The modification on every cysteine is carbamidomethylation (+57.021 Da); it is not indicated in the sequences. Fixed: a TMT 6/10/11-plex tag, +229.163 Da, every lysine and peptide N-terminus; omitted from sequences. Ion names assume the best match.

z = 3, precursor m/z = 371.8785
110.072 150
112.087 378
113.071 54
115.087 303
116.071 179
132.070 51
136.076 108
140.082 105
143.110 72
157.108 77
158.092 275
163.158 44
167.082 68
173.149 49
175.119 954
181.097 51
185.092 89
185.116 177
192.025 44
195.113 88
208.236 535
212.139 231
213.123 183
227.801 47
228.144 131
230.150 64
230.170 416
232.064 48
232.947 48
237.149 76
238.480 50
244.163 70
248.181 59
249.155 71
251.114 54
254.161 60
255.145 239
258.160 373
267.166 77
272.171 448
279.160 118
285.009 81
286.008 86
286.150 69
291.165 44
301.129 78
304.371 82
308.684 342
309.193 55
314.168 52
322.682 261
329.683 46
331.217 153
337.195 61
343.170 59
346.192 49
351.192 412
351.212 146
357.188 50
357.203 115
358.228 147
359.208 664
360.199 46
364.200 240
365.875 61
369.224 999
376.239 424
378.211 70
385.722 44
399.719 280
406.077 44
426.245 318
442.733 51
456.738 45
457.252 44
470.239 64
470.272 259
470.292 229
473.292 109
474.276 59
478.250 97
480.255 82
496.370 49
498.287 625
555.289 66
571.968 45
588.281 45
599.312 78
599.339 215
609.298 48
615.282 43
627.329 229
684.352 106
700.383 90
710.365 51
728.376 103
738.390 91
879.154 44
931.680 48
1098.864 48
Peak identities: R-NH3 immonium at 112.09, y(1)-H2O at 157.11, y(1)-NH3 at 158.09, y(1) at 175.12, y(3)(2+) at 185.12, int. PP at 195.11, intact tag at 230.17, b(2)-H2O(2+) at 249.16, y(2)-H2O at 254.16, y(2)-NH3 at 255.15, b(2)(2+) at 258.16, y(2) at 272.17, int. RE at 286.15, b(3)-NH3(2+) at 314.17, b(3)(2+) at 322.68, a(1) at 331.22, y(3)-H2O at 351.21, b(4)-H2O(2+) at 364.20, prec-H2O(3+) at 365.88, y(3) at 369.22, y(6)(2+) at 378.21, y(4) at 470.27, b(2)-NH3 at 498.29, y(5) at 599.31, b(3)-NH3 at 627.33, b(4)-NH3 at 728.38, y(6)-NH3 at 738.39
Candidate peptides:
  ERETPPR - 99%
Source protein: Splicing factor, proline- and glutamine-rich (SFPQ, P23246) | Protein positions: 473-479 | Order not fixed by the main ion series: none

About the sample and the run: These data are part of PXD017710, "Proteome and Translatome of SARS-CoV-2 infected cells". Source organism: Homo sapiens. Recorded for this sample: run type: fraction series; material: cells; fraction: 1. The enzyme used for digestion was trypsin. MS/MS on Q Exactive HF, fragmentation by HCD.